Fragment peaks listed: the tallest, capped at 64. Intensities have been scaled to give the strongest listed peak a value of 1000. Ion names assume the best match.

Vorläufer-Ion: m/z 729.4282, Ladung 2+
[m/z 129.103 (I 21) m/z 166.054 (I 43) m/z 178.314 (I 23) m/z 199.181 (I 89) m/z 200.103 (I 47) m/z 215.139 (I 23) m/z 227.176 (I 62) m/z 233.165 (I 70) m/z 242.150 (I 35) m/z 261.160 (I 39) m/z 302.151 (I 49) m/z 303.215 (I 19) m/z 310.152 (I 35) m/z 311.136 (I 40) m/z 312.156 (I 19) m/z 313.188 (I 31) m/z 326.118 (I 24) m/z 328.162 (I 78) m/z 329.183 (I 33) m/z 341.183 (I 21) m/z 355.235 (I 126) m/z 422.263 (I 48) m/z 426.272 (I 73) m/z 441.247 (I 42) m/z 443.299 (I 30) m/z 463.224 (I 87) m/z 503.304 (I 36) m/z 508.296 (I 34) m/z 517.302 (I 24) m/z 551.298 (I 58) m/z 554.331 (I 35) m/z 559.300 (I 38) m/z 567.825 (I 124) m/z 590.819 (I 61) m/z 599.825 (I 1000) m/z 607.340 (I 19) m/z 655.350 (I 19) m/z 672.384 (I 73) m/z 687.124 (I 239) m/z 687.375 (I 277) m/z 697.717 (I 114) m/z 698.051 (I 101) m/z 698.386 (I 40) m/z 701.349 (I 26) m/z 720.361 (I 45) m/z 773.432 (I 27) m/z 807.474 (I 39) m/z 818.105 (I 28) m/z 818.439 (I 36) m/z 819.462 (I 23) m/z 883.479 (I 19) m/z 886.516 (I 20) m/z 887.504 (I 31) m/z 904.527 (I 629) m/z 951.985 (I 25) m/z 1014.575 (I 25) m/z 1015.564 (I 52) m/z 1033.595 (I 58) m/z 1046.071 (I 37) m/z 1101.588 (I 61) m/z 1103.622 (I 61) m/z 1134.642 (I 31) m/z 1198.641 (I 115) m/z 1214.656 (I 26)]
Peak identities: {"y(8)": 904.53, "b(3)": 355.24, "a(2)": 199.18, "int QAQ": 328.16, "int PPLNHI": 672.38, "b(4)": 426.27, "b(2)": 227.18, "y(10)": 1103.62, "y(9)-NH3": 1015.56, "int IQAQ": 441.25, "y(7)": 807.47, "int PPLNH": 559.30, "b(5)": 554.33, "int IQA": 313.19, "y(8)-NH3": 887.50, "y(11)-NH3": 1214.66, "y(9)-H2O": 1014.58, "y(2)-H2O": 215.14, "y(8)-H2O": 886.52, "y(11)-H2O²⁺": 607.34}
Candidate peptides: {"IIQAQPPLNHITL": "highly likely, 90%"}
Modifications: none | Theoretical neutral mass: 1456.8402 Da | Explained intensity: 32% | Backbone bonds with an ion: 5 of 12 | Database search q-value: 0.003 | Protein: Cubilin (CUBN, O60494) | Location: 1650-1662 | Stretches of unproven order: P7-L13

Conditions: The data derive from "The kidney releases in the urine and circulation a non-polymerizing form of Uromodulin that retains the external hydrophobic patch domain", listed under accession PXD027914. The sample derives from Homo sapiens. Sample details: method: Orbitrap Fusion Lumos, chymotrypsin digest, EThcD. Proteins were subjected to digestion with chymotrypsin. The technique used to fragment the peptides was HCD.